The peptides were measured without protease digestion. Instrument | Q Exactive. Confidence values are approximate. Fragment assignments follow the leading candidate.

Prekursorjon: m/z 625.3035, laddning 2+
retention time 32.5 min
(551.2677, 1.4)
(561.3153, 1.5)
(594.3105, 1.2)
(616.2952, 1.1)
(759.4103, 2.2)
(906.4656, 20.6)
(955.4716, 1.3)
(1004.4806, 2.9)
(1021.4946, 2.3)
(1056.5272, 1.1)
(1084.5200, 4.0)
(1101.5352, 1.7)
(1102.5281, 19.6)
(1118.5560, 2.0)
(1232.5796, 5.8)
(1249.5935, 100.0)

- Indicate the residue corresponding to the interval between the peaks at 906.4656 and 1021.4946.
  Observed 115.0290, residue mass 115.0269, matched to aspartate (D).

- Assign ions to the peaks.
  y7 = 906.47 | y8 +D = 1021.49 | y9 +P = 1118.56 | b8 = 955.47 | b9 +E = 1084.52 | y8-NH3 = 1004.48 | y9-NH3 = 1101.54 | y9-NH3++ = 551.27 | p-H2O++ = 616.30 | p = 1249.59

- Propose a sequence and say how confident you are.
  MPDGIRREEF
Confidence: 0.99